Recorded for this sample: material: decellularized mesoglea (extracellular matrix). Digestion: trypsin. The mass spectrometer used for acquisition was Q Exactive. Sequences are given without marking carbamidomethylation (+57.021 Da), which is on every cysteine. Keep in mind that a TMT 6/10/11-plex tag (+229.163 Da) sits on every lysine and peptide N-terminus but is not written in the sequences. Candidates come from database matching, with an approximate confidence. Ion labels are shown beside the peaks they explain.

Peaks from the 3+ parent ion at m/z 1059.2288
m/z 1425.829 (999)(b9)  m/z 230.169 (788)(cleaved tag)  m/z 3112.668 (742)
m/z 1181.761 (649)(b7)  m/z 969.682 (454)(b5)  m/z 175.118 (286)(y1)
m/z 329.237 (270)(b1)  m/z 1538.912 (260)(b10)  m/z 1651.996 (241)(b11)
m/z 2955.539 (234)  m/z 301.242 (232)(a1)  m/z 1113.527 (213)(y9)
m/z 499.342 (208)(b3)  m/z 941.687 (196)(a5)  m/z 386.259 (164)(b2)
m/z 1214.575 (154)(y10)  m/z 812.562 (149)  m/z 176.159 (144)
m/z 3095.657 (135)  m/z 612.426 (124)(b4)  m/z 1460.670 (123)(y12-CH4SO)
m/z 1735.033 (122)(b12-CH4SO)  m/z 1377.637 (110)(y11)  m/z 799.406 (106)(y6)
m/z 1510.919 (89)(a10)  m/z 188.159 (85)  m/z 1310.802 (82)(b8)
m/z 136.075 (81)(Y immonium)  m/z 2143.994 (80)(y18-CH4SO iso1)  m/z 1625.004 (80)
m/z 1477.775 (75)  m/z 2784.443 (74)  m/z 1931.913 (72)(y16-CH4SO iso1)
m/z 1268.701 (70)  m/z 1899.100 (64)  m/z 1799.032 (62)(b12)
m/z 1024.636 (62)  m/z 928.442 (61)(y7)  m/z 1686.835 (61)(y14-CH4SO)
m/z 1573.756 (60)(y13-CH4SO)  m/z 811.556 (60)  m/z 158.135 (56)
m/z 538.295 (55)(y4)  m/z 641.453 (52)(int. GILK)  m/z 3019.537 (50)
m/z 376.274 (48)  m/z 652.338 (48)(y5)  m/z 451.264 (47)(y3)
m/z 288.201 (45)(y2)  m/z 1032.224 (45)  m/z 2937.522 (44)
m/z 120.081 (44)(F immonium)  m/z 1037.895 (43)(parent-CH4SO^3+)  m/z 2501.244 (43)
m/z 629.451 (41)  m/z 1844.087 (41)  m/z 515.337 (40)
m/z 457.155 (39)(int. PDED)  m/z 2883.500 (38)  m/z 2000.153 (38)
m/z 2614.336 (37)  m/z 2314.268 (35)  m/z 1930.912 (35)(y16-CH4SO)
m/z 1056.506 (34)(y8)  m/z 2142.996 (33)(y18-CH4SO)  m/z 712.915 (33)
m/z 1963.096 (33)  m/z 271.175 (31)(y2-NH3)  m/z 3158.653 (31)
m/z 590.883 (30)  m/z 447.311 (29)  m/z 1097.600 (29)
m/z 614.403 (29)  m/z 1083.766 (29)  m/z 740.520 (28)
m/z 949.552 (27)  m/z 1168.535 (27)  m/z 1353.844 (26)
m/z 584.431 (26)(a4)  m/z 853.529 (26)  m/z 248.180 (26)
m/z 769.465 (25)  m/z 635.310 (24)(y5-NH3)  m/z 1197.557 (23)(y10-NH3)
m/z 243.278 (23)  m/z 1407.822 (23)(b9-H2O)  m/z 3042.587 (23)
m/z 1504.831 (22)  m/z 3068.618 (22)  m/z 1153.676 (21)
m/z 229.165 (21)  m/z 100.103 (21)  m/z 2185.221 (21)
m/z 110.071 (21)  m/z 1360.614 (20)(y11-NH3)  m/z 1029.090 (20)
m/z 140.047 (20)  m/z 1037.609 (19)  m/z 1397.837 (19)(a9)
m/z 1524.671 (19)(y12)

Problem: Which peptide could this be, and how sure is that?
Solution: {"VGILKPDEDILM(+15.99)YTGQEFNSYIR": "almost certain"}

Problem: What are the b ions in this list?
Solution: b1, b2, b3, b4, b5, b7, b8, b9, b10, b11 and b12.

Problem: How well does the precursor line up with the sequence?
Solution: Error -1.0 ppm vs. calculated m/z 1059.2298.

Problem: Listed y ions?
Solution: y1, y2, y3, y4, y5, y6, y7, y8, y9, y10, y11 and y12.

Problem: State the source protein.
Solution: Calcium-transporting ATPase (NEMVEDRAFT_v1g166010, A7S3H9), residues 658 to 680.